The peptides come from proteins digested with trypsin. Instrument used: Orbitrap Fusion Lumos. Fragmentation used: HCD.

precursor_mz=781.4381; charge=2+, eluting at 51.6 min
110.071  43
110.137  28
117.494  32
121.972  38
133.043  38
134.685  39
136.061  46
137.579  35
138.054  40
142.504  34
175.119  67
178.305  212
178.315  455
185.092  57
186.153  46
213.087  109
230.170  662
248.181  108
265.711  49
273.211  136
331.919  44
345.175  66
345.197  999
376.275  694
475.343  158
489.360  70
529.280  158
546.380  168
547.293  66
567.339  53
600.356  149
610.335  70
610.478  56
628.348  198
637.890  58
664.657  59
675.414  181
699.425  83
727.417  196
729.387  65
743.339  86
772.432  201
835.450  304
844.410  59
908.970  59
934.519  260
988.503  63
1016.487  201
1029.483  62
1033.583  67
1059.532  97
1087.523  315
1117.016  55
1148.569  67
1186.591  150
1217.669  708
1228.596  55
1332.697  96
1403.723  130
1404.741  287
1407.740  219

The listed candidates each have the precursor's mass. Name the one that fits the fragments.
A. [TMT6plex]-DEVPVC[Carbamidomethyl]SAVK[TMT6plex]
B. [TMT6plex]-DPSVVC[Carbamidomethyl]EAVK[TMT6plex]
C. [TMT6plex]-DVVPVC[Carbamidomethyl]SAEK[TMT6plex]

The answer is B, [TMT6plex]-DPSVVC[Carbamidomethyl]EAVK[TMT6plex]. Counting the matched b and y ions gives 8 for A, 15 for B and 4 for C.

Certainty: confident
Peak assignments: 376.275 y1, 475.343 y2, 546.380 y3, 675.414 y4, 835.450 y5, 934.519 y6, 1033.583 y7, 1217.669 y9, 345.197 b1, 529.280 b3, 628.348 b4, 727.417 b5, 1016.487 b7, 1087.523 b8, 1186.591 b9, 610.335 b4-H2O, 600.356 a4, 699.425 a5, 1059.532 a8, 772.432 p-H2O^2, 185.092 int PS, 133.043 imm. C(cam), 230.170 whole tag